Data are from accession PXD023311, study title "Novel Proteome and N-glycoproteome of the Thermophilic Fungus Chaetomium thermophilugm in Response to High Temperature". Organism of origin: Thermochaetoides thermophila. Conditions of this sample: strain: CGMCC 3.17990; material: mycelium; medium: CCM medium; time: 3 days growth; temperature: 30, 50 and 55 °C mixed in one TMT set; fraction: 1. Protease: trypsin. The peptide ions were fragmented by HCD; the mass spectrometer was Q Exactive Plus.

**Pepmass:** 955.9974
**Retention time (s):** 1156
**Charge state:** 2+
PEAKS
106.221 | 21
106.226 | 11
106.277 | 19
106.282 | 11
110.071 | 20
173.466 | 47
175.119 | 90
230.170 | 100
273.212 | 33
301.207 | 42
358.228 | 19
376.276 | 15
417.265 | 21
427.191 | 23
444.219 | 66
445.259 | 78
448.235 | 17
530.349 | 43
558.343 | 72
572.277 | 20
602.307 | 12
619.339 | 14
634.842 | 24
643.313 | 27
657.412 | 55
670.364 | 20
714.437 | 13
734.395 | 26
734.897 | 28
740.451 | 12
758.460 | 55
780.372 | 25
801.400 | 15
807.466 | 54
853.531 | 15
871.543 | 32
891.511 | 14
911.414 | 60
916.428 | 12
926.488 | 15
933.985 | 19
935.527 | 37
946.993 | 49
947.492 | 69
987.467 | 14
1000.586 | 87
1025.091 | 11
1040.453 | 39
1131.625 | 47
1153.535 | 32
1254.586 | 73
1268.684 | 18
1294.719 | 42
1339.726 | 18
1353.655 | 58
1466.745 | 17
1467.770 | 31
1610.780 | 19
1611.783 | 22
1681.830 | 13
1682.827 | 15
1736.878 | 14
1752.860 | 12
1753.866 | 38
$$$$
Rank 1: [TMT6plex]-AGSIVTIEMHAQPGDR
Assignment confidence: very strong, 99%
Next best: none in contention
Molecular formula: C78[13C]4H136N23[15N]O26S
Calculated monoisotopic mass: 1909.9883 Da
Precursor mass error: -4.2 ppm
Cleavages seen: 13 of 15
Organism: Chaetomium thermophilum
Residues the ladder does not order: P13-D15
Fragment annotation: y1 at 175.119; y4 at 444.219; y5 at 572.277; y6 at 643.313; y7 at 780.372; y8 at 911.414; y9 at 1040.453; y10 at 1153.535; y11 at 1254.586; y12 at 1353.655; y13 at 1466.745; y15 at 1610.780; b1 at 301.207; b2 at 358.228; b3 at 445.259; b4 at 558.343; b5 at 657.412; b6 at 758.460; b7 at 871.543; b8 at 1000.586; b9 at 1131.625; b10 at 1268.684; b10++ at 634.842; b11 at 1339.726; b11++ at 670.364; b12 at 1467.770; b12++ at 734.395; b15 at 1736.878; y4-NH3 at 427.191; b6-H2O at 740.451; b7-H2O at 853.531; a1 at 273.212; a3 at 417.265; a4 at 530.349; prec-H2O++ at 946.993; prec-NH3++ at 947.492; imm H at 110.071; whole tag at 230.170; b12++ iso1 at 734.897; y15 iso1 at 1611.783